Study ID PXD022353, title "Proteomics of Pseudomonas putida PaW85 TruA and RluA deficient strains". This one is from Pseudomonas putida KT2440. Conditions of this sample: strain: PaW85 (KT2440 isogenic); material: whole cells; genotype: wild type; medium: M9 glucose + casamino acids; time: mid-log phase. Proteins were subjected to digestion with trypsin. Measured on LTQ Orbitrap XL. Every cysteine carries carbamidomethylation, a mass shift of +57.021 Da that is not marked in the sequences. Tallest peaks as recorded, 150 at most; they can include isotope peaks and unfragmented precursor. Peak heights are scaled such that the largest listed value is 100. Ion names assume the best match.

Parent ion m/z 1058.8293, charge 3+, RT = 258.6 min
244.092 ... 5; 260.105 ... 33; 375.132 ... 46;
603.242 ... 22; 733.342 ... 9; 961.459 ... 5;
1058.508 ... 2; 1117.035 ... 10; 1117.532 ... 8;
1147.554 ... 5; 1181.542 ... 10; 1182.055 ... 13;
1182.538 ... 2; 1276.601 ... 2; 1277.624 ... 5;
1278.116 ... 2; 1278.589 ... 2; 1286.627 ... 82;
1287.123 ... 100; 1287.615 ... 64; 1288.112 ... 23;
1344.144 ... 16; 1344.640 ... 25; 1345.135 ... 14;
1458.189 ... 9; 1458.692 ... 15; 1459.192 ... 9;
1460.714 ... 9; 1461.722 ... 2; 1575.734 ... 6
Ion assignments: 733.342 -> y6, 961.459 -> y8 +LD, 1147.554 -> y10 +SV, 1276.601 -> y11 +E, 1460.714 -> y13 +AL, 1575.734 -> y14 +D, 1117.035 -> y19^2+, 1181.542 -> y20^2+ +E, 1286.627 -> y22^2+ +PI, 1344.144 -> y23^2+ +D, 1458.189 -> y25^2+ +DL, 260.105 -> b2 +MQ, 375.132 -> b3 +D, 603.242 -> b5 +LD, 1277.624 -> y22-H2O^2+, 244.092 -> QD internal, 1117.532 -> y19^2+ iso1, 1278.116 -> y22-H2O^2+ iso1, 1287.123 -> y22^2+ iso1, 1287.615 -> y22^2+ iso2, 1288.112 -> y22^2+ iso3, 1344.640 -> y23^2+ iso1, 1345.135 -> y23^2+ iso2, 1458.692 -> y25^2+ iso1, 1459.192 -> y25^2+ iso2, 1461.722 -> y13 iso1
Match: MQDLDPIETQEWLDALESVLDKEGEDR
Confidence: 90%